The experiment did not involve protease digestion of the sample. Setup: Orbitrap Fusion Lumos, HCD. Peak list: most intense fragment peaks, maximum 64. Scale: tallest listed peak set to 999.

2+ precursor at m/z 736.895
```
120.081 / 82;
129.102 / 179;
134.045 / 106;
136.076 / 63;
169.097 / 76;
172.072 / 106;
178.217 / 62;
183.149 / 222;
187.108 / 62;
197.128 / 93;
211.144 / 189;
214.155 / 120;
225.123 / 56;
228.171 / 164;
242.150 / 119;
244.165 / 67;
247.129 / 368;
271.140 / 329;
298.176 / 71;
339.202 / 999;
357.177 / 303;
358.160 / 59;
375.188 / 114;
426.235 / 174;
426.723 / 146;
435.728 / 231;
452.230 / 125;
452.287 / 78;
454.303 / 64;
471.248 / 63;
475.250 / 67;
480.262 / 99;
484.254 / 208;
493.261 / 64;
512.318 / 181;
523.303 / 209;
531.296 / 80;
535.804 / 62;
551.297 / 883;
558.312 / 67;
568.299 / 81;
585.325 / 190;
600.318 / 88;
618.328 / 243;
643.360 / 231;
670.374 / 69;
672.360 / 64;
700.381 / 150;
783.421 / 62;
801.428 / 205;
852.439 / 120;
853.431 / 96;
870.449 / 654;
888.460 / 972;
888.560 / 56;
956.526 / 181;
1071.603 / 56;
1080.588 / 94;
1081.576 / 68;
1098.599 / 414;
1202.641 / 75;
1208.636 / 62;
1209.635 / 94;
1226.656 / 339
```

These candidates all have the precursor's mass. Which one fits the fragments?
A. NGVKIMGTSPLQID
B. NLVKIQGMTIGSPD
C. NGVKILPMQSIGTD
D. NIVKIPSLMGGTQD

A: NGVKIMGTSPLQID. A count of matched b and y ions gives 17 for A, 2 for B, 6 for C and 2 for D.

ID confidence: 0.99
Peak assignments:
m/z 134.045: y1
m/z 172.072: b2
m/z 183.149: int PL-CO
m/z 211.144: int PL
m/z 214.155: int LQ-CO
m/z 228.171: int VK
m/z 242.150: int LQ
m/z 247.129: y2
m/z 271.140: b3
m/z 298.176: int SPL
m/z 339.202: int PLQ
m/z 357.177: y3-H2O
m/z 358.160: y3-NH3
m/z 375.188: y3
m/z 426.235: int SPLQ
m/z 435.728: b9-H2O(2+)
m/z 452.287: int PLQI
m/z 471.248: y4-NH3
m/z 484.254: b10-H2O(2+)
m/z 493.261: b10(2+)
m/z 512.318: b5
m/z 568.299: y5-NH3
m/z 585.325: y5
m/z 643.360: b6
m/z 670.374: b13(2+)
m/z 672.360: y6
m/z 700.381: b7
m/z 783.421: b8-H2O
m/z 801.428: b8
m/z 870.449: b9-H2O
m/z 888.460: b9
m/z 1080.588: b11-H2O
m/z 1081.576: b11-NH3
m/z 1098.599: b11
m/z 1202.641: y11
m/z 1208.636: b12-H2O
m/z 1209.635: b12-NH3
m/z 1226.656: b12